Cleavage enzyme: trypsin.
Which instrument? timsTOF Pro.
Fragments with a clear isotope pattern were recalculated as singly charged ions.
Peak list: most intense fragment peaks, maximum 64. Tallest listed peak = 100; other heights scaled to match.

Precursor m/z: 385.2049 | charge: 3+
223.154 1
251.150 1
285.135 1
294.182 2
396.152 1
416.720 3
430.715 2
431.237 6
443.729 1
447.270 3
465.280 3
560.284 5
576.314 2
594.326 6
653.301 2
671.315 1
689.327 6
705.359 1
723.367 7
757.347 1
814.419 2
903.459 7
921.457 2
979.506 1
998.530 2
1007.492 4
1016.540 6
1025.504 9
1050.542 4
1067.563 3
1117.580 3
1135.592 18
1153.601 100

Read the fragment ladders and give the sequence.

The precursor ion (m/z 385.2049, charge 3+) has a neutral mass of 1152.593 Da.

Here is the y series, read from the C-terminus and starting from water plus a proton (19.018):
y2 294.182: +275.164 = possibly F + K (order not shown)
y3 431.237: +137.055 = H
y4 560.284: +129.047 = E
y5 689.327: +129.043 = E
y? 903.459: +214.132 = possibly L/I + T (order not shown)
y? 1016.540: +113.081 = L/I
Remaining mass between the last y ion and MH+: 137.06 = H

Reading from the N-terminal end, the b series starts at a proton (1.007):
b2 251.150: +250.143 = possibly H + L/I (order not shown)
b? 465.280: +214.130 = possibly L/I + T (order not shown)
b? 594.326: +129.046 = E
b? 723.367: +129.041 = E
b? 1007.492: +284.125 = possibly F + H (order not shown)
Subtracting water and the last b ion from MH+: 128.10 = K

The complement of y 294.182 lies 147.07 from b 1007.492: F

These steps get as far as HL[gap 214.130]EEHFK, leaving the gaps open. L = Leu or Ile.

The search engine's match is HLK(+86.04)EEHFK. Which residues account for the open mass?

Gap 214.130 -> K(+86.04) (214.132)
Whole peptide: calculated 1152.593 Da, measured 1152.593.

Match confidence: very likely
Fragment ions: 294.182 y2 +FK; 431.237 y3 +H; 560.284 y4 +E; 689.327 y5 +E; 903.459 y6 +K(+86.04); 1016.540 y7 +L; 251.150 b2 +HL; 465.280 b3 +K(+86.04); 594.326 b4 +E; 723.367 b5 +E; 430.715 b6^2 +H; 1007.492 b7 +F; 671.315 y5-18; 998.530 y7-18; 447.270 b3-18; 576.314 b4-18; 705.359 b5-18; 223.154 a2; 979.506 a7; 1153.601 parent; 396.152 internal EEH